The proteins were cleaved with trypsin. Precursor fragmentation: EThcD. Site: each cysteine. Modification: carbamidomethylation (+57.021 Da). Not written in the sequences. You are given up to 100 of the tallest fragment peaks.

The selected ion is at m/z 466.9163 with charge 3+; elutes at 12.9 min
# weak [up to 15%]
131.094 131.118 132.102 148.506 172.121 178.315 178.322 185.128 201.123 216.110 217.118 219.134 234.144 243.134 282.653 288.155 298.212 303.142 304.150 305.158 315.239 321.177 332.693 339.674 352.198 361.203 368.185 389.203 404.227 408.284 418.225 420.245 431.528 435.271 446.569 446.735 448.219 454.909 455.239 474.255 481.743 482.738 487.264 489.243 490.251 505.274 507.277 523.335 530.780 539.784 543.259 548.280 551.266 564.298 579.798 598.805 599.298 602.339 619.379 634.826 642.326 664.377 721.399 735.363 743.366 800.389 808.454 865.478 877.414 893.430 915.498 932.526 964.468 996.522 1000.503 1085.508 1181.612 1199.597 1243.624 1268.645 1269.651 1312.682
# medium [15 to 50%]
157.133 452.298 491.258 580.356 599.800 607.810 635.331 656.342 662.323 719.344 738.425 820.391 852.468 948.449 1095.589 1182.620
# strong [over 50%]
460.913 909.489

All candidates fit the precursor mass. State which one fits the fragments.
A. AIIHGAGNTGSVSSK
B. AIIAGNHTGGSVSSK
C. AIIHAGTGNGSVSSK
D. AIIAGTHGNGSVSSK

Choice C (AIIHAGTGNGSVSSK). b, y, c and z ions matched: 38 for A, 31 for B, 51 for C and 41 for D.

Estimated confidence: 0.99
Marked peaks:
131.094 z1
157.133 a2
185.128 b2
217.118 y2-NH3
219.134 z2+H
234.144 y2
282.653 y6^2
298.212 b3
304.150 y3-NH3
305.158 z3
315.239 c3
321.177 y3
332.693 b7^2
339.674 y7^2
352.198 b8-H2O^2
361.203 b8^2
368.185 y8^2
404.227 z4
418.225 b9^2
420.245 y4
435.271 b4
446.735 b10^2
452.298 c4
460.913 precursor-H2O^3
481.743 b11-NH3^2
482.738 y11^2
490.251 b11^2
491.258 z5
507.277 y5
523.335 c5
530.780 b12-H2O^2
539.784 b12^2
543.259 z12^2
548.280 z6
551.266 y12^2
564.298 y6
580.356 c6
598.805 y13-H2O^2
599.298 y13-NH3^2
599.800 z13^2
607.810 y13^2
635.331 c14^2
656.342 z14^2
662.323 z7
664.377 b7
719.344 z8
721.399 b8
735.363 y8
738.425 c8
820.391 z9
852.468 c9
877.414 z10
893.430 y10
909.489 c10
948.449 z11
964.468 y11
996.522 c11
1085.508 z12
1095.589 c12
1181.612 c13-H
1182.620 c13
1199.597 z13+H
1268.645 c14-H
1269.651 c14
1312.682 z14+H